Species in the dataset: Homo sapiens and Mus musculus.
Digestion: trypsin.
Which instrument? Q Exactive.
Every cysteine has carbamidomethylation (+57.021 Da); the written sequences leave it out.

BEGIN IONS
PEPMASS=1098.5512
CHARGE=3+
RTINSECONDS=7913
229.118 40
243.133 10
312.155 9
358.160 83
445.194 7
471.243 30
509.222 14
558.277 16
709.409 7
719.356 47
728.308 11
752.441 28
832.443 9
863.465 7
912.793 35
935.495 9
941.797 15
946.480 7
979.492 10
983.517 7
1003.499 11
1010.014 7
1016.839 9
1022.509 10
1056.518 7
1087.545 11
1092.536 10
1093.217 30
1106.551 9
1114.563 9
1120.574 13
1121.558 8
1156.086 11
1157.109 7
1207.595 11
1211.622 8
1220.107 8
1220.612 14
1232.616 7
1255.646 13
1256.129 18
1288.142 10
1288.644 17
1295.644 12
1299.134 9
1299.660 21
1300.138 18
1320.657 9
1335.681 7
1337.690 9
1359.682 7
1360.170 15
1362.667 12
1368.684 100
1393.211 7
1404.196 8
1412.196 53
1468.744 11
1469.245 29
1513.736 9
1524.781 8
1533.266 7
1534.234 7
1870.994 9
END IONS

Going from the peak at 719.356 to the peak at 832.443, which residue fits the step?
The step is 113.087; leucine or isoleucine (L/I) has residue mass 113.084 and matches it.

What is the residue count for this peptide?
29 residues long.

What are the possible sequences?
{"DIELSPEAQAKIDRYTQQGFGNLPICMAK": "99%"}

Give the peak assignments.
y24++ 1368.684; b3+ 358.160; y25++ 1412.196; y6+ 719.356; b2+ 229.118; b4+ 471.243; y26++ 13C 1469.245; b23++ 13C 1288.644; b5+ 558.277; y24-NH3++ 1360.170; y21++ 13C 1220.612; y4+ 509.222; y22++ 1255.646; y19++ 1120.574; y20++ 1156.086; y26++ 1468.744; y9+ 1003.499; y11+ 1207.595; y27+++ 1022.509; parent-H2O+++ 1092.536; int(IE) 243.133; y26+++ 979.492; b23++ 1288.142; y7+ 832.443; y21++ 1220.107; y21-NH3++ 1211.622; y27++ 1533.266; y18++ 1056.518; b25++ 1393.211; y8+ 946.480; y24-H2O++ 1359.682